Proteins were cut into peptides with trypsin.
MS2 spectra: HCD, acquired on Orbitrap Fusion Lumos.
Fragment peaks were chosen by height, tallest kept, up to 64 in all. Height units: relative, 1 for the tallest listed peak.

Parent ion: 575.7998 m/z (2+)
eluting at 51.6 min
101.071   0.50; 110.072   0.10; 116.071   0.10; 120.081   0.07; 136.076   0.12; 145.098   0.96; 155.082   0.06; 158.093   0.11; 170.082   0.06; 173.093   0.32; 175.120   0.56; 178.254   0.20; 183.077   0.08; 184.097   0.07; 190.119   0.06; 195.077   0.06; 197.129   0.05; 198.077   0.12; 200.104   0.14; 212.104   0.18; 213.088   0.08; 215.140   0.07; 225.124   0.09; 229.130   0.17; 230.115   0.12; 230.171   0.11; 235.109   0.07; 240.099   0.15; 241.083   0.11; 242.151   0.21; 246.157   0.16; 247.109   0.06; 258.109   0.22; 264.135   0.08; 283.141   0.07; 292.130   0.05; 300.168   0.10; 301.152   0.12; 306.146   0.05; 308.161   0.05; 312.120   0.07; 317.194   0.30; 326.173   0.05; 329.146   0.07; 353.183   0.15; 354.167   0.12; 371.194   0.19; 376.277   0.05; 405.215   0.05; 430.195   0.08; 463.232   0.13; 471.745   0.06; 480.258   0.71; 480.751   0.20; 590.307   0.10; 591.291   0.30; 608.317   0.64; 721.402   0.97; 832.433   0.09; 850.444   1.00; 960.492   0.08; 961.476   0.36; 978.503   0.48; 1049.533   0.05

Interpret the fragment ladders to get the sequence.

Converting the precursor at m/z 575.7998 (2+) to neutral mass gives 1149.585 Da.

With water plus a proton (19.018) as the starting point, the y ladder from the C-terminus reads:
y1 175.120: +156.102 = R
y2 246.157: +71.037 = A
y3 317.194: +71.037 = A
y4 480.258: +163.064 = Y
y5 608.317: +128.059 = Q
y6 721.402: +113.085 = L/I
y7 850.444: +129.042 = E
y8 978.503: +128.059 = Q
y9 1049.533: +71.030 = A
What remains between the final y ion and the whole peptide (MH+)? 101.06 = T

b-ion series, N-terminus onward, starting at 1.007 (a proton):
b2 173.093: +172.086 = maybe A + T; order not shown
b3 301.152: +128.059 = Q
b4 430.195: +129.043 = E

This spectrum was matched to TAQELQYAAR, which has a computed mass of 1149.578 Da. The masses do not tell L from I, so that choice is not read from the ladders.

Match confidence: confident
Interpreted peaks:
y7	850.44
y6	721.40
a2	145.10
y4	480.26
y5	608.32
y1	175.12
Imm-Q	101.07
y8	978.50
y8-17	961.48
b2	173.09
y3	317.19
y5-17	591.29
internal-QE	258.11
internal-LQ	242.15
y8-18^2	480.75
internal-QEL	371.19
y2-17	229.13
y2	246.16
internal-QE-18	240.10
internal-QEL-18	353.18
internal-AQ	200.10
y4-17	463.23
internal-QE-28	230.12
b3	301.15
Imm-Y	136.08
y1-17	158.09
y3-17	300.17
y7-18	832.43
b4	430.20
internal-QY-28	264.14
y8-18	960.49
internal-YA	235.11
internal-AQE	329.15
b3-18	283.14
b2-18	155.08
internal-QY	292.13
y9	1049.53
internal-LQY	405.22
internal-YAA	306.15